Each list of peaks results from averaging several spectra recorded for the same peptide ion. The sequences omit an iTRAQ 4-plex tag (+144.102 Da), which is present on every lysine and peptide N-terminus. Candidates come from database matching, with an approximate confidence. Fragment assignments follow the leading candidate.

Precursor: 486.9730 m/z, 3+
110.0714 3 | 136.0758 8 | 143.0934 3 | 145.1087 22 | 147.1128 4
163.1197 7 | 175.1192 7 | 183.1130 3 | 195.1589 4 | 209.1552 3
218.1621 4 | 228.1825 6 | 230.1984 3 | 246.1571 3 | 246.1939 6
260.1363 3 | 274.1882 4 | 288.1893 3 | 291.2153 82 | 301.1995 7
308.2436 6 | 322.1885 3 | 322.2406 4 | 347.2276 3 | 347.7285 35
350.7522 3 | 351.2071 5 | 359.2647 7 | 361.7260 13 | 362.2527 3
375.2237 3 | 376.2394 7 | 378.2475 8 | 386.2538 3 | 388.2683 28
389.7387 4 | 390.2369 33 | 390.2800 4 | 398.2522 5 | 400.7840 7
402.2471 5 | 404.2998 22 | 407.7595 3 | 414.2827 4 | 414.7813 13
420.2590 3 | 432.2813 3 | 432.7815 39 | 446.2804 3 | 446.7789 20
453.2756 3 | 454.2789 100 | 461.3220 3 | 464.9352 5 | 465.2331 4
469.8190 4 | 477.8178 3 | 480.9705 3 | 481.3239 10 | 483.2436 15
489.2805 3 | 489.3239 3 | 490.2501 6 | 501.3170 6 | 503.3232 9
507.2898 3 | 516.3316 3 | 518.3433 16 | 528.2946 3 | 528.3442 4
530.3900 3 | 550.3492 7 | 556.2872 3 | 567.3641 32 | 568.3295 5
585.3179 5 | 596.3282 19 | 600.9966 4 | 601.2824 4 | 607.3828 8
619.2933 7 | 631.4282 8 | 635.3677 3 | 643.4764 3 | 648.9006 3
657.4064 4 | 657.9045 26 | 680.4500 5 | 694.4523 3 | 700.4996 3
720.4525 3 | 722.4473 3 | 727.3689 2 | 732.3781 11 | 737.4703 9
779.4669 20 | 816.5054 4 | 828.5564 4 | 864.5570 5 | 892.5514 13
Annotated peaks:
ion	m/z
y1	291.2153
y2	454.2789
y3	567.3641
y4	680.4500
y5	737.4703
y8(2+)	607.3828
b1	246.1571
b3(2+)	288.1893
b4	722.4473
b4(2+)	361.7260
b5	779.4669
b5(2+)	390.2369
b6	892.5514
b6(2+)	446.7789
b7(2+)	503.3232
y1-17	274.1882
a1	218.1621
a4	694.4523
a6	864.5570
precursor-18(3+)	480.9705
imm. Y	136.0758
cleaved tag	145.1087
Putative IDs:
- TKGFGLIYK 0.99
Molecular formula: C62[13C]9H115N14[15N]3O15
Monoisotopic mass: 1457.8972 Da
Backbone bonds with an ion: 7 of 8

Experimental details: The sample analysed here came from Plasmodium falciparum. For these spectra the fragmentation method was HCD.